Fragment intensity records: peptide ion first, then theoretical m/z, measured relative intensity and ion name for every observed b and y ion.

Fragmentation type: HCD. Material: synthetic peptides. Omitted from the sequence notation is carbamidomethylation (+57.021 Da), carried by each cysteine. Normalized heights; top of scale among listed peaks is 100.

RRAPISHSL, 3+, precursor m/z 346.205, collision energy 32
	110.071 / 100 (imm(H))
	132.102 / 20 (y1)
	157.108 / 11 (b2(2+))
	192.627 / 5 (b3(2+))
	219.134 / 15 (y2)
	241.153 / 3 (b4(2+))
	297.695 / 10 (b5(2+))
	313.210 / 2 (b2)
	341.211 / 57 (b6(2+))
	356.193 / 2 (y3)
	384.247 / 2 (b3)
	409.741 / 26 (b7(2+))
	443.225 / 3 (y4)
	453.257 / 5 (b8(2+))
	481.299 / 2 (b4)
	556.309 / 1 (y5)
	594.383 / 6 (b5)
	681.415 / 12 (b6)

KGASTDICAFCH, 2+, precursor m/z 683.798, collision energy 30
	156.077 / 100 (y1)
	186.124 / 5 (b2)
	257.161 / 7 (b3)
	316.107 / 51 (y2)
	344.193 / 4 (b4)
	417.195 / 3 (b8(2+))
	445.241 / 3 (b5)
	452.713 / 3 (b9(2+))
	463.176 / 16 (y3)
	534.213 / 14 (y4)
	560.267 / 16 (b6)
	673.352 / 12 (b7)
	694.244 / 20 (y5)
	807.328 / 13 (y6)
	833.382 / 8 (b8)
	904.419 / 19 (b9)
	922.355 / 8 (y7)
	1023.402 / 8 (y8)
	1051.488 / 23 (b10)
	1110.434 / 8 (y9)
	1181.471 / 5 (y10)
	1211.518 / 19 (b11)
	1238.493 / 16 (y11)

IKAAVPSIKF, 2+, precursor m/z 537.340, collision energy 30
	166.086 / 51 (y1)
	242.186 / 48 (b2)
	294.181 / 29 (y2)
	313.223 / 10 (b3)
	384.261 / 4 (b4)
	407.265 / 8 (y3)
	480.797 / 54 (y9(2+))
	483.329 / 21 (b5)
	494.297 / 3 (y4)
	591.350 / 73 (y5)
	667.414 / 13 (b7)
	690.419 / 14 (y6)
	761.456 / 16 (y7)
	780.498 / 17 (b8)
	832.493 / 100 (y8)
	960.588 / 5 (y9)

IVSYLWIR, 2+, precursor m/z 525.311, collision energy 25
	175.119 / 2 (y1)
	213.160 / 29 (b2)
	288.203 / 2 (y2)
	300.192 / 4 (b3)
	474.282 / 7 (y3)
	587.366 / 8 (y4)
	750.430 / 7 (y5)
	837.462 / 100 (y6)
	936.530 / 9 (y7)

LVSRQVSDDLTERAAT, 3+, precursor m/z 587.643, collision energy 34
	120.066 / 19 (y1)
	191.103 / 3 (y2)
	213.160 / 23 (b2)
	292.679 / 3 (b5(2+))
	324.669 / 3 (y6(2+))
	385.730 / 1 (b7(2+))
	418.241 / 15 (y4)
	456.293 / 8 (b4)
	500.757 / 4 (b9(2+))
	547.283 / 37 (y5)
	584.352 / 15 (b5)
	648.331 / 100 (y6)
	683.420 / 14 (b6)
	731.368 / 2 (y13(2+))
	750.394 / 12 (b13(2+))
	761.415 / 23 (y7)
	770.452 / 6 (b7)
	774.884 / 75 (y14(2+))
	785.913 / 6 (b14(2+))
	821.431 / 8 (b15(2+))
	824.418 / 18 (y15(2+))
	876.442 / 15 (y8)
	885.479 / 12 (b8)
	991.469 / 10 (y9)
	1000.506 / 54 (b9)
	1078.501 / 9 (y10)
	1113.590 / 3 (b10)
	1177.570 / 1 (y11)

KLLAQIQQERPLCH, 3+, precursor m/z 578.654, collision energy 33
	156.077 / 100 (y1)
	242.186 / 14 (b2)
	316.107 / 23 (y2)
	341.676 / 1 (y5(2+))
	355.270 / 9 (b3)
	526.244 / 17 (y4)
	534.256 / 6 (y8(2+))
	554.366 / 3 (b5)
	590.798 / 9 (y9(2+))
	604.859 / 1 (b10(2+))
	654.828 / 6 (y10(2+))
	667.450 / 3 (b6)
	682.345 / 10 (y5)
	690.346 / 14 (y11(2+))
	746.888 / 13 (y12(2+))
	789.943 / 3 (b13(2+))
	803.430 / 6 (y13(2+))
	811.388 / 7 (y6)
	939.447 / 11 (y7)
	1067.505 / 16 (y8)
	1180.589 / 7 (y9)

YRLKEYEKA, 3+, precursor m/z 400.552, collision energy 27
	218.150 / 80 (y2)
	255.632 / 8 (y4(2+))
	281.179 / 23 (b4(2+))
	320.172 / 77 (b2)
	345.700 / 71 (b5(2+))
	347.193 / 31 (y3)
	427.232 / 28 (b6(2+))
	433.256 / 47 (b3)
	440.742 / 11 (y7(2+))
	491.753 / 42 (b7(2+))
	510.256 / 67 (y4)
	518.793 / 17 (y8(2+))
	555.801 / 55 (b8(2+))
	561.351 / 100 (b4)
	639.298 / 39 (y5)
	690.393 / 41 (b5)
	853.457 / 15 (b6)
	982.499 / 40 (b7)

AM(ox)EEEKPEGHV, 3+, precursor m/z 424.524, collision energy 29
	118.086 / 10 (y1)
	219.080 / 18 (b2)
	255.145 / 13 (y2)
	269.635 / 28 (y5(2+))
	312.167 / 20 (y3)
	333.682 / 6 (y6(2+))
	348.122 / 3 (b3)
	398.203 / 5 (y7(2+))
	441.209 / 14 (y4)
	462.725 / 7 (y8(2+))
	477.165 / 4 (b4)
	527.246 / 26 (y9(2+))
	538.262 / 100 (y5)
	600.764 / 20 (y10(2+))
	666.357 / 13 (y6)
	795.400 / 11 (y7)
	924.442 / 7 (y8)

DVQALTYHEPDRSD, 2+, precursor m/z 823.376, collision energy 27
	215.103 / 21 (b2)
	343.161 / 58 (b3)
	377.178 / 29 (y3)
	414.198 / 92 (b4)
	428.183 / 3 (y7(2+))
	509.715 / 5 (y8(2+))
	527.282 / 20 (b5)
	560.239 / 11 (y9(2+))
	589.258 / 100 (y5)
	616.781 / 21 (y10(2+))
	628.330 / 17 (b6)
	652.299 / 41 (y11(2+))
	713.341 / 20 (b12(2+))
	716.329 / 63 (y12(2+))
	718.300 / 51 (y6)
	756.857 / 15 (b13(2+))
	765.863 / 45 (y13(2+))
	855.359 / 75 (y7)
	928.452 / 24 (b8)
	1018.422 / 51 (y8)
	1057.495 / 46 (b9)
	1119.470 / 99 (y9)
	1232.554 / 39 (y10)
	1269.575 / 8 (b11)
	1303.591 / 37 (y11)
	1431.650 / 7 (y12)

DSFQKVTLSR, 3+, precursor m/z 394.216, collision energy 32
	175.119 / 55 (y1)
	203.066 / 16 (b2)
	262.151 / 40 (y2)
	350.135 / 3 (b3)
	352.227 / 8 (y6(2+))
	375.235 / 52 (y3)
	476.283 / 100 (y4)
	478.193 / 4 (b4)
	489.790 / 7 (y8(2+))
	533.306 / 4 (y9(2+))
	575.351 / 70 (y5)
	703.446 / 48 (y6)
	705.357 / 3 (b6)
	831.505 / 5 (y7)

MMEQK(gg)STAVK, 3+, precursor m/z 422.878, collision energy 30
	147.113 / 81 (y1)
	209.637 / 1 (y4(2+))
	246.181 / 33 (y2)
	263.088 / 35 (b2)
	317.218 / 29 (y3)
	374.222 / 7 (y6(2+))
	381.667 / 1 (b5(2+))
	392.131 / 17 (b3)
	418.266 / 44 (y4)
	438.251 / 7 (y7(2+))
	502.772 / 8 (y8(2+))
	505.298 / 100 (y5)
	520.189 / 10 (b4)
	568.292 / 24 (y9(2+))
	747.436 / 21 (y6)
	875.495 / 13 (y7)
	1004.537 / 8 (y8)

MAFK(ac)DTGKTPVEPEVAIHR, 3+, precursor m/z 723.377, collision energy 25
	175.119 / 5 (y1)
	203.085 / 16 (b2)
	411.235 / 93 (y7(2+))
	425.262 / 7 (y3)
	496.299 / 15 (y4)
	520.259 / 15 (b4)
	560.279 / 4 (b10(2+))
	573.817 / 31 (y10(2+))
	595.367 / 6 (y5)
	609.813 / 11 (b11(2+))
	624.341 / 5 (y11(2+))
	635.286 / 5 (b5)
	674.334 / 37 (b12(2+))
	716.899 / 5 (y13(2+))
	767.423 / 19 (y14(2+))
	821.463 / 100 (y7)
	824.936 / 39 (y15(2+))
	836.916 / 4 (b15(2+))
	909.989 / 31 (y16(2+))
	950.505 / 28 (y8)
	983.523 / 28 (y17(2+))
	1022.498 / 24 (b9)
	1146.627 / 15 (y10)
	1218.619 / 6 (b11)
	1347.661 / 27 (b12)

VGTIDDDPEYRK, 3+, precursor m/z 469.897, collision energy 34
	147.113 / 3 (y1)
	157.097 / 11 (b2)
	258.145 / 4 (b3)
	303.214 / 4 (y2)
	346.690 / 53 (y5(2+))
	404.203 / 6 (y6(2+))
	461.717 / 4 (y7(2+))
	466.277 / 27 (y3)
	519.230 / 14 (y8(2+))
	575.772 / 8 (y9(2+))
	595.320 / 20 (y4)
	626.296 / 2 (y10(2+))
	654.807 / 6 (y11(2+))
	692.373 / 100 (y5)
	807.400 / 13 (y6)
	922.427 / 12 (y7)
	1037.453 / 33 (y8)
	1150.537 / 4 (y9)